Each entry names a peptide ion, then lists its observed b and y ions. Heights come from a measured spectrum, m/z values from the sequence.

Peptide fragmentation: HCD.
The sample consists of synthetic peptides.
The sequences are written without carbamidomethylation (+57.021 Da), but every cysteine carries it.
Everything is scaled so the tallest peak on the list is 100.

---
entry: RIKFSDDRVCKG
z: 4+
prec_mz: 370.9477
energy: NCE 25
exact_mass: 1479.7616
mz: [199.647,204.134,207.116,270.192,273.182,310.171,312.812,316.698,340.186,361.834,364.165,367.684,373.209,374.211,398.287,404.533,425.198,426.552,431.725,463.233,468.714,509.775,542.248,545.356,559.309,606.296,619.334,632.388,639.325,662.838,849.388,936.420]
intensity: [2.4,5.6,4.1,26.0,22.4,8.0,0.8,3.0,4.9,18.1,4.5,65.3,4.3,25.2,44.8,2.1,19.3,13.5,2.6,2.1,100.0,1.2,41.2,0.7,0.6,1.6,1.0,0.4,1.7,0.3,1.7,2.5]
annotation: ["b3(2+)","y2","y5(3+)","b2","b4(2+)","y5(2+)","y8(3+)","b5(2+)","b8(3+)","y9(3+)","y3","y6(2+)","b9(3+)","b6(2+)","b3","y10(3+)","y7(2+)","b10(3+)","b7(2+)","y4","y8(2+)","b8(2+)","y9(2+)","b4","b9(2+)","y10(2+)","y5","b5","b10(2+)","y11(2+)","y7","y8"]

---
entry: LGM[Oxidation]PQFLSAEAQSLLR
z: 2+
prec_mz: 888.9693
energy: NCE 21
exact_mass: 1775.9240
mz: [171.113,175.119,288.203,318.148,401.287,415.201,488.319,543.260,616.378,681.872,687.415,690.328,730.399,803.412,803.917,816.457,832.427,887.495,890.444,961.481,974.527,1087.611,1090.524,1161.561,1234.679,1289.620,1362.738,1376.651,1459.790,1489.736,1602.820]
intensity: [1.7,10.0,7.0,45.5,3.7,1.4,11.6,11.0,6.8,0.6,12.2,18.7,100.0,24.7,20.2,12.4,3.7,15.8,5.6,4.0,39.9,20.3,3.4,1.7,11.3,2.5,1.3,0.6,33.3,0.8,1.6]
annotation: ["b2","y1","y2","b3","y3","b4","y4","b5","y5","y12(2+)","y6","b6","y13(2+)","b7","y14(2+)","y7","y15(2+)","y8","b8","b9","y9","y10","b10","b11","y11","b12","y12","b13","y13","b14","b15"]

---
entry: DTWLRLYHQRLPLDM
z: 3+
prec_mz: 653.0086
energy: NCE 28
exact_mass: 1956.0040
mz: [150.058,217.082,265.085,336.677,403.161,505.266,543.280,607.309,672.346,685.360,721.390,741.902,744.407,777.932,785.430,846.970,870.972,872.466,904.484,948.494,1009.525]
intensity: [42.2,13.4,37.0,2.5,3.4,14.2,13.4,8.8,3.8,19.3,12.5,33.4,8.1,27.6,5.5,65.9,55.5,20.2,100.0,17.1,12.5]
annotation: ["y1","b2","y2","b5(2+)","b3","y8(2+)","b8(2+)","b9(2+)","b5","b10(2+)","y11(2+)","b11(2+)","y6","y12(2+)","b6","b13(2+)","y13(2+)","y7","b14(2+)","b7","y8"]

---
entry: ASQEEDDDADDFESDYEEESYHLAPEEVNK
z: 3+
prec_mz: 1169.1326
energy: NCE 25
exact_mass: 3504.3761
mz: [159.076,261.156,287.135,416.178,518.775,545.220,660.247,715.362,772.865,786.399,837.386,890.301,918.918,961.338,1019.947,1076.365,1084.469,1158.003,1215.516,1273.030,1308.548,1366.062,1396.018,1423.575,1481.089,1545.610,1610.131]
intensity: [10.9,18.4,17.3,26.0,14.4,25.8,14.1,50.9,9.8,25.6,18.4,14.3,11.7,12.9,47.9,9.9,46.4,40.3,73.3,97.3,66.9,34.8,10.4,63.7,100.0,86.5,58.4]
annotation: ["b2","y2","b3","b4","y9(2+)","b5","b6","y6","y13(2+)","y7","y14(2+)","b8","y15(2+)","b9","y17(2+)","b10","y18(2+)","y19(2+)","y20(2+)","y21(2+)","y22(2+)","y23(2+)","b24(2+)","y24(2+)","y25(2+)","y26(2+)","y27(2+)"]

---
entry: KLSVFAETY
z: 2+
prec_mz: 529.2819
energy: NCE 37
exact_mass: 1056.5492
mz: [182.081,242.186,283.129,329.218,428.287,575.355,646.392,775.435,876.483]
intensity: [100.0,5.1,42.6,4.7,9.6,12.5,18.3,14.6,3.2]
annotation: ["y1","b2","y2","b3","b4","b5","b6","b7","b8"]

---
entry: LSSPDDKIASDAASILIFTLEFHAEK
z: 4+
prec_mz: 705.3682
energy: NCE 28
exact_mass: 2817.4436
mz: [147.113,201.123,276.155,288.155,316.164,347.193,372.182,380.685,428.724,437.227,484.251,487.751,561.285,565.272,600.791,615.262,617.827,631.320,631.332,636.309,674.369,679.825,730.911,736.367,743.357,760.362,773.746,774.427,792.909,809.946,812.088,844.439,849.451,856.441,873.446,873.450,902.460,927.478,946.494,973.509,974.494,982.012,1038.554,1121.563,1129.537,1234.647,1236.636,1271.611,1347.731,1358.643]
intensity: [9.0,58.7,6.3,4.0,2.3,14.4,1.8,1.6,2.8,3.2,15.8,7.3,29.6,6.3,6.5,4.8,24.8,22.9,22.9,11.0,36.9,11.9,13.8,10.1,8.4,29.6,7.4,46.7,10.4,27.9,12.2,72.5,4.1,6.9,100.0,100.0,52.9,7.8,15.1,3.4,37.8,13.6,4.4,57.9,4.1,28.1,8.6,4.5,13.2,2.6]
annotation: ["y1","b2","y2","b3","y5(2+)","y3","b7(2+)","y6(2+)","b8(2+)","y7(2+)","y4","y8(2+)","y9(2+)","b11(2+)","b12(2+)","b6","y10(2+)","y5","y17(3+)","b13(2+)","y11(2+)","b14(2+)","y12(2+)","b15(2+)","b7","y6","y21(3+)","y13(2+)","b16(2+)","y14(2+)","y22(3+)","y23(3+)","b17(2+)","b8","y7","y24(3+)","y25(3+)","b9","y17(2+)","b19(2+)","y8","y18(2+)","y19(2+)","y9","b11","y10","b23(2+)","b13","y11","b14"]

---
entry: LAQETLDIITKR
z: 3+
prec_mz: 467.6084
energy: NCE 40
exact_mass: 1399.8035
mz: [175.119,185.128,259.176,303.214,313.187,315.719,373.232,404.262,429.774,480.298,517.346,543.277,630.430,745.457,858.541,959.588,1088.631]
intensity: [100.0,35.2,6.5,13.5,7.2,8.6,9.9,75.8,8.3,6.4,77.3,4.6,65.7,76.8,27.3,30.4,20.1]
annotation: ["y1","b2","y4(2+)","y2","b3","y5(2+)","y6(2+)","y3","y7(2+)","y8(2+)","y4","b5","y5","y6","y7","y8","y9"]

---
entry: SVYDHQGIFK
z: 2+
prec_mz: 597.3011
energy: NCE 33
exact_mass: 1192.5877
mz: [147.113,187.108,294.181,350.171,365.206,407.265,422.719,464.287,504.251,553.785,592.345,602.257,729.404,787.337,844.431,900.421,1007.495,1047.489]
intensity: [54.5,45.5,56.3,3.1,26.2,3.4,16.1,29.0,67.2,15.0,32.6,14.3,48.6,36.9,49.4,29.8,100.0,8.8]
annotation: ["y1","b2","y2","b3","y6(2+)","y3","y7(2+)","y4","y8(2+)","y9(2+)","y5","b5","y6","b7","y7","b8","y8","b9"]

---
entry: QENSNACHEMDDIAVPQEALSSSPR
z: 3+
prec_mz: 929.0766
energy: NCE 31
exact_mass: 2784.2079
mz: [175.119,258.108,272.172,359.198,359.204,372.151,446.236,487.749,533.268,536.275,585.809,646.352,716.249,717.389,772.791,808.309,846.432,974.490,1071.543,1170.611,1241.648,1264.561,1431.490,1615.611,1714.680]
intensity: [1.5,4.9,2.6,2.4,2.4,1.8,3.1,1.0,7.5,36.6,2.6,6.2,21.2,11.5,5.5,4.2,15.0,6.8,100.0,6.8,6.6,0.9,3.2,3.1,3.6]
annotation: ["y1","b2","y2","y7(2+)","y3","b3","y4","y9(2+)","y5","y10(2+)","y11(2+)","y6","b12(2+)","y7","b13(2+)","b14(2+)","y8","y9","y10","y11","y12","y23(2+)","b12","b14","b15"]

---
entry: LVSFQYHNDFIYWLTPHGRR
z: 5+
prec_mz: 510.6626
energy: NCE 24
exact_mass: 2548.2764
mz: [175.119,213.160,263.154,311.680,341.526,362.204,395.881,418.746,511.786,552.759,593.317,604.641,622.353,626.293,649.859,658.996,682.835,701.682,738.382,750.705,779.715,906.458,1104.511,1251.579,1364.663,1527.727]
intensity: [2.5,13.4,1.2,10.4,5.1,16.9,12.3,62.0,100.0,11.4,84.1,1.4,2.2,11.5,5.6,3.3,3.6,3.8,1.9,2.4,3.5,1.0,3.1,10.0,2.8,1.0]
annotation: ["y1","b2","y4(2+)","y5(2+)","y8(3+)","y6(2+)","y9(3+)","y7(2+)","y8(2+)","b9(2+)","y9(2+)","y14(3+)","y5","b10(2+)","y10(2+)","y15(3+)","b11(2+)","y16(3+)","b6","y17(3+)","y18(3+)","y14(2+)","b9","b10","b11","b12"]

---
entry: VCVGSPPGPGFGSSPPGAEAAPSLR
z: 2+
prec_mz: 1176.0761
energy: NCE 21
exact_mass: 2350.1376
mz: [175.119,260.106,288.203,359.175,375.235,416.196,472.288,503.228,543.325,600.281,614.362,697.334,743.405,754.355,799.402,814.442,827.913,851.408,871.463,876.439,908.429,924.966,968.482,996.992,1046.526,1055.498,1065.569,1112.519,1126.542,1152.601,1199.551,1239.633,1286.583,1296.654,1383.636,1443.723,1500.744,1537.710,1597.797,1608.748,1654.818,1751.871,1808.827,1848.924,1879.864,1992.977]
intensity: [3.9,1.8,0.7,1.2,0.5,0.4,24.2,4.0,5.3,2.9,3.3,1.3,2.6,4.2,0.3,0.7,0.5,0.2,0.5,0.6,0.8,100.0,5.9,4.7,4.8,3.5,15.4,1.0,0.6,3.0,1.9,1.2,6.4,3.3,0.3,0.5,0.2,0.2,1.8,0.5,0.4,1.9,0.7,2.3,2.8,0.2]
annotation: ["y1","b2","y2","b3","y3","b4","y4","b5","y5","b6","y6","b7","y7","b8","y17(2+)","y8","y18(2+)","b9","y9","y19(2+)","b10","y20(2+)","y21(2+)","y22(2+)","y23(2+)","b11","y11","b12","y24(2+)","y12","b13","y13","b14","y14","b15","y15","y16","b17","y17","b18","y18","y19","b20","y20","b21","y22"]

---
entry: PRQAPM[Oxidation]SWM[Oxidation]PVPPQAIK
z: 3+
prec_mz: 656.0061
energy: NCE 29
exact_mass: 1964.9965
mz: [147.113,327.203,392.692,425.263,453.257,485.732,559.250,653.398,657.310,697.345,784.377,849.519,934.979,970.456,996.555,1117.492]
intensity: [16.5,12.9,5.5,4.5,13.0,18.0,38.5,100.0,9.9,13.9,10.1,61.4,6.7,8.6,6.7,9.0]
annotation: ["y1","y6(2+)","b7(2+)","y8(2+)","b4","b8(2+)","b9(2+)","y6","b11(2+)","b6","b7","y8","y16(2+)","b8","y9","b9"]

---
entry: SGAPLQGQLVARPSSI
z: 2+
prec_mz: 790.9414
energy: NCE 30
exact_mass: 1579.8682
mz: [145.061,216.098,219.134,313.151,403.219,426.235,554.293,559.320,578.328,589.836,611.315,630.357,634.870,638.362,683.396,718.915,725.394,729.425,739.373,842.509,852.457,951.526,970.568,1022.563,1027.589,1155.648,1178.664,1268.732,1365.785]
intensity: [5.0,5.7,1.7,9.2,21.2,11.6,8.8,18.7,4.6,1.0,3.6,36.3,2.4,1.1,100.0,10.5,1.0,31.0,3.6,24.9,3.8,3.4,11.2,1.3,66.0,33.0,13.6,6.9,7.5]
annotation: ["b2","b3","y2","b4","y4","b5","b6","y5","y11(2+)","b12(2+)","b7","y6","y12(2+)","b13(2+)","y13(2+)","y14(2+)","b15(2+)","y7","b8","y8","b9","b10","y9","b11","y10","y11","b12","y12","y13"]